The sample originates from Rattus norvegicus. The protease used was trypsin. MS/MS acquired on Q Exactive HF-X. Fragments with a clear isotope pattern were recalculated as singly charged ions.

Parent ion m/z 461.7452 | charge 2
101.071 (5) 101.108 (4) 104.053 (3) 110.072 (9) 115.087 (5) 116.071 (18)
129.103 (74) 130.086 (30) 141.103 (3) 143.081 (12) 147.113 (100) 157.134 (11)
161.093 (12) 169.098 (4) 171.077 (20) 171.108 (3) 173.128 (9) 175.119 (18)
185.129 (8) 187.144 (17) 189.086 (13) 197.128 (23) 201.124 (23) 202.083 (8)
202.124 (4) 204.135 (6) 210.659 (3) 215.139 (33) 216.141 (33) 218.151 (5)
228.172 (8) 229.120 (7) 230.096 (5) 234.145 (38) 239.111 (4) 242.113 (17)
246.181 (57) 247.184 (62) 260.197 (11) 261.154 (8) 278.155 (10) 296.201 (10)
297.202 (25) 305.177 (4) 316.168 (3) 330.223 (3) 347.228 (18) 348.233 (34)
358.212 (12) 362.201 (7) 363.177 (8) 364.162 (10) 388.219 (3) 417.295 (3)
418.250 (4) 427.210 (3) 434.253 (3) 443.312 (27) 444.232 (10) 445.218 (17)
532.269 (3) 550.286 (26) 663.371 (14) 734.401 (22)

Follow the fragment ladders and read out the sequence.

Precursor: m/z 461.7452; charge: 2+; neutral mass: 921.476 Da.

The y ladder begins at 19.018 (water plus a proton) and is read from the C-terminus:
y1 147.113: +128.095 = K
y2 218.151: +71.038 = A
y3 305.177: +87.026 = S
y4 362.201: +57.024 = G
y6 550.286: +188.085 = a gap consistent with S + T
y7 663.371: +113.085 = L/I
y8 734.401: +71.030 = A
From the end of the y ladder to the whole peptide (MH+): 188.08 = a gap consistent with S + T

The steps fix {188.08}AL{188.085}GSAK, where a mass stands for residues that they leave open. L is written for L/I.

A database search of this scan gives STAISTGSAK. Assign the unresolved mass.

- ST: calculated 188.080, observed 188.08
- ST: calculated 188.080, observed 188.085
Peptide mass: 921.477 Da (calculated).

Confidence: confident, 99%
Peak labels: 101.108 = K immonium, 129.103 = y1-H2O, 130.086 = y1-NH3, 147.113 = y1, 161.093 = a2, 171.077 = b2-H2O, 189.086 = b2, 201.124 = y2-NH3, 218.151 = y2, 242.113 = b3-H2O, 305.177 = y3, 362.201 = y4, 532.269 = y6-H2O, 550.286 = y6, 663.371 = y7, 734.401 = y8